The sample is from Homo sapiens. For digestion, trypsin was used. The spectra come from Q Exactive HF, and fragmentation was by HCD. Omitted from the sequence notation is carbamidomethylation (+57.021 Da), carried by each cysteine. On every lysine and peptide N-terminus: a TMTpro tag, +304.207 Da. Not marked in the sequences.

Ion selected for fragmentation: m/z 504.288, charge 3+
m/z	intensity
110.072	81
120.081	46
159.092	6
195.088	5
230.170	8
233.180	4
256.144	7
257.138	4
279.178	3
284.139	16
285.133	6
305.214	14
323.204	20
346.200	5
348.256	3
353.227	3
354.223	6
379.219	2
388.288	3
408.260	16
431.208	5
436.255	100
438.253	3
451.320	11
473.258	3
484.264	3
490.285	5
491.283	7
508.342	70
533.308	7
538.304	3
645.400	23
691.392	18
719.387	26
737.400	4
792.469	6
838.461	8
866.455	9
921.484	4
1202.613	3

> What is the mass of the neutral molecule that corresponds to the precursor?
(m/z − 1.00728) × 3 = 1509.842 Da.

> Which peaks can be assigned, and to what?
y1+	451.320
y2+	508.342
y3+	645.400
y3++	323.204
y4+	792.469
y6++	538.304
b1+	436.255
b2+	533.308
b3+	719.387
b4+	866.455
a1+	408.260
a3+	691.392
a4+	838.461
internal HG	195.088
internal PW-CO	256.144
internal FH-CO	257.138
internal PW	284.139
internal FH	285.133
internal PWF	431.208
immonium H	110.072
immonium F	120.081
immonium W	159.092
tag ion	305.214

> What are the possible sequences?
1. MPWFHGK - 99%

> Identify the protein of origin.
Megakaryocyte-associated tyrosine-protein kinase (MATK, P42679), residues 120 to 126 (not unique: other genes encoding it, 2).

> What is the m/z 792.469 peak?
At m/z 792.469: y4+, corresponding to the last 4 residues (FHGK), charge 1+.